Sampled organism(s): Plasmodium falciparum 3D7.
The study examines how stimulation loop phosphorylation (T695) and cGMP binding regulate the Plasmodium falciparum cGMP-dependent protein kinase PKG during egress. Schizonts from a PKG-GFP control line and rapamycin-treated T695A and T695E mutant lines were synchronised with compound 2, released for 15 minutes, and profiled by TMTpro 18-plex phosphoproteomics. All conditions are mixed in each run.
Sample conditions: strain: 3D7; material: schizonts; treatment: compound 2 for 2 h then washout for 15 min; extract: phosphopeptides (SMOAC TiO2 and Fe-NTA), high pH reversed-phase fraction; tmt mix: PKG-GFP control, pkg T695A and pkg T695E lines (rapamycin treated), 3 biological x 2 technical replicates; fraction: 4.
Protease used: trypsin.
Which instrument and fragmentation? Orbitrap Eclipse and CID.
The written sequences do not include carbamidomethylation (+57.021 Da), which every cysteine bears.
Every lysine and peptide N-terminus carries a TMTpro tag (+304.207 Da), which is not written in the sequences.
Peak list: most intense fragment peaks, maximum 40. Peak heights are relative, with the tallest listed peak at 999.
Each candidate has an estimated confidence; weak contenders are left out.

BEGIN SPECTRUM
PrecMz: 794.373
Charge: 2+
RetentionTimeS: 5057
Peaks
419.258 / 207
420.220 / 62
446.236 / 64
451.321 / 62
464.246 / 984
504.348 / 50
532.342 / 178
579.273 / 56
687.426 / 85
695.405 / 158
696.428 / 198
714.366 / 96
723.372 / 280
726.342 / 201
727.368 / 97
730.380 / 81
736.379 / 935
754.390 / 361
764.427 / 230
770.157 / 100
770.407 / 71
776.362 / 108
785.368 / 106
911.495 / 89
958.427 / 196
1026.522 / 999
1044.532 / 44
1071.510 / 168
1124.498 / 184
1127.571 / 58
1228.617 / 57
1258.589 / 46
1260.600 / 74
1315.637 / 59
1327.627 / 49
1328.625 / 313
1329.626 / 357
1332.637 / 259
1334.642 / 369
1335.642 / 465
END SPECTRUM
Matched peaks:
| m/z | ion |
|---|---|
| 464.246 | y4 |
| 579.273 | y5 |
| 726.342 | y6 |
| 419.258 | b1 |
| 532.342 | b2 |
| 695.405 | b3 |
| 1124.498 | b6 |
| 446.236 | y4-H2O |
| 958.427 | y8-H3PO4 |
| 1071.510 | y9-H3PO4 |
| 764.427 | b4-H3PO4 |
| 911.495 | b5-H3PO4 |
| 1026.522 | b6-H3PO4 |
| 1127.571 | b7-H3PO4 |
| 1228.617 | b8-H3PO4 |
| 1315.637 | b9-H3PO4 |
| 504.348 | a2 |
| 785.368 | prec-H2O 2+ |
Proposed sequence: NLYS[Phospho]FDTTSR, secure, 99%
Mods: phosphorylation on S4 | Chemical formula: C60[13C]7H104N15[15N]2O25P | Intensity explained: 47% | Cleavages seen: 6 of 9 | Source protein: Uncharacterized protein (PF3D7_1206300, A0A143ZZM5) | Taxon: Plasmodium falciparum | Measured neutral mass: 1586.731 Da | Residues the ladder does not order: T7-R10